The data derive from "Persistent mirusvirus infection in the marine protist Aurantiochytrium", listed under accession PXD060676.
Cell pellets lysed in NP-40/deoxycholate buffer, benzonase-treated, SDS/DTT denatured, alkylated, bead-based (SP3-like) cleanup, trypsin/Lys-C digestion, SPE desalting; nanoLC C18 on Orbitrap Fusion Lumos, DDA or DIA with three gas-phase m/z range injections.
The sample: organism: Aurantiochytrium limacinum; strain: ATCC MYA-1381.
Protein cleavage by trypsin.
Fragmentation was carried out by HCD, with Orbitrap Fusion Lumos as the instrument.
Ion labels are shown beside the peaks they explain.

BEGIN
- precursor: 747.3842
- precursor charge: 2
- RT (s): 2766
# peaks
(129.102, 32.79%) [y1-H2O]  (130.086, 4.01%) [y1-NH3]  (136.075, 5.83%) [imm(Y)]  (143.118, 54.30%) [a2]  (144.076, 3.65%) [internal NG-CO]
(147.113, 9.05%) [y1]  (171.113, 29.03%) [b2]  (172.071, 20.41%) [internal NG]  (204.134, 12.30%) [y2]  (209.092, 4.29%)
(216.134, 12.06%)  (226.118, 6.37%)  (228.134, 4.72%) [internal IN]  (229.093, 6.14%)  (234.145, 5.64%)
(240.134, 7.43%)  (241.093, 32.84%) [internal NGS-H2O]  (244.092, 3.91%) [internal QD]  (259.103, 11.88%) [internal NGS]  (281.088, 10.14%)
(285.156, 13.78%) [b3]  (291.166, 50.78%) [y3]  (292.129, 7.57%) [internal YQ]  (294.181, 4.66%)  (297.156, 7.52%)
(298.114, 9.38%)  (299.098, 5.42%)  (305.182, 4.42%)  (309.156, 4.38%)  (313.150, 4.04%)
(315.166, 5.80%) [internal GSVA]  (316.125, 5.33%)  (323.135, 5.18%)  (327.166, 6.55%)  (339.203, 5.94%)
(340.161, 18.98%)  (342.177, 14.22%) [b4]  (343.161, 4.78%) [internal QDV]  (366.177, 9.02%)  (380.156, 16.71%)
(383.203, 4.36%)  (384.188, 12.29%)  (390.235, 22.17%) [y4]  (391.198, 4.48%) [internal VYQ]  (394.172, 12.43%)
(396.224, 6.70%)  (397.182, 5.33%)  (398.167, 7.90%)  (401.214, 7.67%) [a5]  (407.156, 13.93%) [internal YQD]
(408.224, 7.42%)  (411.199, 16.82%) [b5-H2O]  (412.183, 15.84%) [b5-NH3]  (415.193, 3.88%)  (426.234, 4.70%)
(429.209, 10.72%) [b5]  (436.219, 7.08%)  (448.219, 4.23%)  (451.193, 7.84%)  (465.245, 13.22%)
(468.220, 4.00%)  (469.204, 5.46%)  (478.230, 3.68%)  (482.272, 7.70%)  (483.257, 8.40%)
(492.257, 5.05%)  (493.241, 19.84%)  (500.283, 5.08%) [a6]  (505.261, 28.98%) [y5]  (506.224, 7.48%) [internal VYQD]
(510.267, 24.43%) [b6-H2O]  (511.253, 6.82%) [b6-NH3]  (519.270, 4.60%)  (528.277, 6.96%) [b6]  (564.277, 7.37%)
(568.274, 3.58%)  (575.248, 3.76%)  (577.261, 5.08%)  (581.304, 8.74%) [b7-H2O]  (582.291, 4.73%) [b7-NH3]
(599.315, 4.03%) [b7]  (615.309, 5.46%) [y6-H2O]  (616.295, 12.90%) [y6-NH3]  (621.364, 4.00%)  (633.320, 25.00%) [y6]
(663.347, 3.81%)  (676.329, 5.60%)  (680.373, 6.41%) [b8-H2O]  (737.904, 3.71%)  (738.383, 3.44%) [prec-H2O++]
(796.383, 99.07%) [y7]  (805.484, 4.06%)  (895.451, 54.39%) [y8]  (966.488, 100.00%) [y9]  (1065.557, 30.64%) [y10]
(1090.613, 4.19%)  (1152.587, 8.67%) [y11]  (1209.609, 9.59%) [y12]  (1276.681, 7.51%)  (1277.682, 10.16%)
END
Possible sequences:
1) GINGSVAVYQDVSGK	99%
Modifications: none
Theoretical neutral mass: 1492.7522 Da
Matched intensity: 70%
Backbone bonds with an ion: 13 of 14
Measured neutral mass: 1492.754 Da